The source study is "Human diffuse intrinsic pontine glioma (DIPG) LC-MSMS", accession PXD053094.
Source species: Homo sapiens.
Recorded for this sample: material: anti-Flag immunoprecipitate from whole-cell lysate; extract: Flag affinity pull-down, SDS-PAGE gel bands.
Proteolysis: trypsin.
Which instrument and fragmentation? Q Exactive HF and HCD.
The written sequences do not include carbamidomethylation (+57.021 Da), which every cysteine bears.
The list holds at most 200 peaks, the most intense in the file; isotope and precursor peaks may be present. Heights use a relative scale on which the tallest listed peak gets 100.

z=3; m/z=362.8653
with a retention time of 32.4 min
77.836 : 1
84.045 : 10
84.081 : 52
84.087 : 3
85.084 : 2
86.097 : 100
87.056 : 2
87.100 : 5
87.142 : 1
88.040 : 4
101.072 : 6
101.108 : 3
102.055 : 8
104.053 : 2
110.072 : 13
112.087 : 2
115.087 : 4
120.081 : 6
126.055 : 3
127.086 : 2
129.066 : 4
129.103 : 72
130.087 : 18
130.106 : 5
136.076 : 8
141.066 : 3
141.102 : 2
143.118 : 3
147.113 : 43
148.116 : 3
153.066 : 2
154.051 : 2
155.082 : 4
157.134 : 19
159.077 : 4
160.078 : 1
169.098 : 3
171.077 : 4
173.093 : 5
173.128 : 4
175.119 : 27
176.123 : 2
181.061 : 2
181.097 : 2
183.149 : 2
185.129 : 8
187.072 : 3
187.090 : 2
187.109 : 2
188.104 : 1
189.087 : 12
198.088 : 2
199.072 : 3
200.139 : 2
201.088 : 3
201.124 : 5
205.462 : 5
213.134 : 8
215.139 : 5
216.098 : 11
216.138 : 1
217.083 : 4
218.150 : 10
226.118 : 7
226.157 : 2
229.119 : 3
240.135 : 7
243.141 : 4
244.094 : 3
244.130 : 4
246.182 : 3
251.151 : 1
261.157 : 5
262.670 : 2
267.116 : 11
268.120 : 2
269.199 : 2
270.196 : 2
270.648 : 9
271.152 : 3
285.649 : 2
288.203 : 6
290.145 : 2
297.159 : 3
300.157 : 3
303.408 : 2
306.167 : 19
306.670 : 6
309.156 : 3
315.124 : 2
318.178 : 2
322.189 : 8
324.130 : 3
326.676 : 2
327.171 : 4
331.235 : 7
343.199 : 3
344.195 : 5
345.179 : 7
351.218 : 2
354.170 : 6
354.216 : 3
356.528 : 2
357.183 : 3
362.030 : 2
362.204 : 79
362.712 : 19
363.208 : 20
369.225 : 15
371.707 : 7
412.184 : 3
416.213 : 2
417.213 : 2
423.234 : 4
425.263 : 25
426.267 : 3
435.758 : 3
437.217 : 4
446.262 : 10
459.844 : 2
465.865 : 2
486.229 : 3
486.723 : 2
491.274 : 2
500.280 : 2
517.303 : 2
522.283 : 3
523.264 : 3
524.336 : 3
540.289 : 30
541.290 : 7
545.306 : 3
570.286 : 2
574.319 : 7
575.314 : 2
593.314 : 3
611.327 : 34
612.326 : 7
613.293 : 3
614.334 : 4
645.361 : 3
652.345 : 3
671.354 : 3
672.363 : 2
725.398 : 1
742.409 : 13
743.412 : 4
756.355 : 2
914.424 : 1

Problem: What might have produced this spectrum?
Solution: SEKPAGADLAK
Conf.: secure, 99%

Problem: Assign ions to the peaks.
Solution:
* 84.045 = imm. E-H2O
* 84.081 = imm. K-NH3
* 85.084 = imm. K-NH3 13C
* 86.097 = imm. L/I
* 87.100 = imm. L/I 13C
* 88.040 = imm. D
* 101.108 = imm. K
* 102.055 = imm. E
* 129.103 = y(1)-H2O
* 130.087 = y(1)-NH3
* 130.106 = y(1)-H2O 13C
* 147.113 = y(1)
* 148.116 = y(1) 13C
* 173.093 = b(3)^2
* 189.087 = a(2)
* 199.072 = b(2)-H2O
* 200.139 = y(2)-H2O
* 201.124 = y(2)-NH3
* 217.083 = b(2)
* 218.150 = y(2)
* 226.118 = int(PAG)
* 244.094 = int(GAD)
* 285.649 = b(6)^2
* 300.157 = int(ADL)
* 327.171 = b(3)-H2O
* 331.235 = y(3)
* 345.179 = b(3)
* 354.216 = int(KPAG)
* 357.183 = precursor-NH3^3
* 371.707 = y(8)^2
* 412.184 = int(PAGAD)
* 435.758 = y(9)^2
* 446.262 = y(4)
* 491.274 = y(10)-H2O^2
* 500.280 = y(10)^2
* 517.303 = y(5)
* 570.286 = b(6)
* 574.319 = y(6)
* 645.361 = y(7)
* 742.409 = y(8)
* 743.412 = y(8) 13C
* 756.355 = b(8)

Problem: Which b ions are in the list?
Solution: b2, b3, b6 and b8.

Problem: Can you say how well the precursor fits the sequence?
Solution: The calculated m/z equals 362.8645; accordingly, the error equals +2.2 ppm.

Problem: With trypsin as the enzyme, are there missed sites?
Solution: Zero.